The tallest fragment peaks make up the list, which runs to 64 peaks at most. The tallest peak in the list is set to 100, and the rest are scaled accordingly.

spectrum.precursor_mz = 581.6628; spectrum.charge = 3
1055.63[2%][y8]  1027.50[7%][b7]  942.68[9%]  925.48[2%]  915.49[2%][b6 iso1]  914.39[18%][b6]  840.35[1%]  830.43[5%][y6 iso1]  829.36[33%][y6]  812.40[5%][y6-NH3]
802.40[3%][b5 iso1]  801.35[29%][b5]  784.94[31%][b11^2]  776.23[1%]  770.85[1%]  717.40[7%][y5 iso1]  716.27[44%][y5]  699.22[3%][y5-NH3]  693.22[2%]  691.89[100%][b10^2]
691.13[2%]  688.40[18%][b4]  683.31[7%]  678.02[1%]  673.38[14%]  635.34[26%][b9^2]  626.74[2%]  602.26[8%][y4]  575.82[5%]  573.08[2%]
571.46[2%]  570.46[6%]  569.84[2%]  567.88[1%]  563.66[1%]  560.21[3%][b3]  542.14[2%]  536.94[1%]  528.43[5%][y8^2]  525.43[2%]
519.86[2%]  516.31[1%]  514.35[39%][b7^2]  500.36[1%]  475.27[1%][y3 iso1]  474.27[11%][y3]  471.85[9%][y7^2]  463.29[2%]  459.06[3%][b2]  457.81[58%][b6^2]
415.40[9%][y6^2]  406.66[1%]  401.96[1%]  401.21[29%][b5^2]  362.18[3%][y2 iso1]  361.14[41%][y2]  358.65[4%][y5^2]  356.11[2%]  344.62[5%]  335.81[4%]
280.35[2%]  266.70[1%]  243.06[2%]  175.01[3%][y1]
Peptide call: [TMT6plex]-DNTQLLINQLWR (prob. 99%)
Mods: a TMT 6/10/11-plex tag on the N-terminus
Calculated mass: 1741.9678 Da
Precursor mass error: -0.7 ppm
Matched intensity: 86%
Protein match: Ribosome biogenesis regulatory protein homolog (Rrs1, Q9CYH6)
Protein positions: 67-78
Species: Mus musculus
Order not shown by the fragments: D1-N2

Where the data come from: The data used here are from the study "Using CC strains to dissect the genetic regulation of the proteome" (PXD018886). Origin (species): Mus musculus. Recorded for this sample: material: liver; strain: Collaborative Cross inbred strains (mixed); mixed: 10 Collaborative Cross mice of both sexes plus pooled reference channel. The proteins had been digested by trypsin. These are CID spectra acquired on Orbitrap Fusion Lumos. The fragment scans are low resolution (about ±0.5 m/z).